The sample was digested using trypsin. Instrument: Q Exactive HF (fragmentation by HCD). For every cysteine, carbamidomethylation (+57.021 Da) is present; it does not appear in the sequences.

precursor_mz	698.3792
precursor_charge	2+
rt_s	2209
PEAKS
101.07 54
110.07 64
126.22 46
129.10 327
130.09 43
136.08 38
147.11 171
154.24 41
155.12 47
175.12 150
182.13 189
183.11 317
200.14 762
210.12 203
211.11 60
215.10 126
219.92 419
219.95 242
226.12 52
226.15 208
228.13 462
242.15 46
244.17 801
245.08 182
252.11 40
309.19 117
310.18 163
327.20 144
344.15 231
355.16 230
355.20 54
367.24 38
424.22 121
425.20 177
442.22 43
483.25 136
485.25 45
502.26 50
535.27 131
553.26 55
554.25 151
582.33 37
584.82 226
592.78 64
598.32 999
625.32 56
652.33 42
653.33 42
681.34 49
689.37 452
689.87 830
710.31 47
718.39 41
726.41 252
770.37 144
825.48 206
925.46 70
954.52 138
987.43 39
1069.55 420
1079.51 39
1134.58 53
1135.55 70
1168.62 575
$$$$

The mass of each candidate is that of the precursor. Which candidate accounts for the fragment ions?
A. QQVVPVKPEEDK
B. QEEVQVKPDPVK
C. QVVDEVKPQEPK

Candidate C. The number of matched b and y ions is 2 for A, 2 for B and 14 for C.

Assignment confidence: high
Ion assignments:
147.11 y1
244.17 y2
598.32 y5
726.41 y6
825.48 y7
954.52 y8
1069.55 y9
535.27 y9 2+
1168.62 y10
584.82 y10 2+
228.13 b2
327.20 b3
442.22 b4
625.32 b11 2+
129.10 y1-H2O
130.09 y1-NH3
226.15 y2-H2O
355.20 y3-H2O
483.25 y4-H2O
210.12 b2-H2O
211.11 b2-NH3
309.19 b3-H2O
310.18 b3-NH3
424.22 b4-H2O
425.20 b4-NH3
553.26 b5-H2O
554.25 b5-NH3
652.33 b6-H2O
1134.58 b10-H2O
1135.55 b10-NH3
101.07 a1
200.14 a2
689.37 precursor-H2O 2+
689.87 precursor-NH3 2+
215.10 int. VD
226.12 int. PQ
245.08 int. DE
344.15 int. VDE
355.16 int. PQE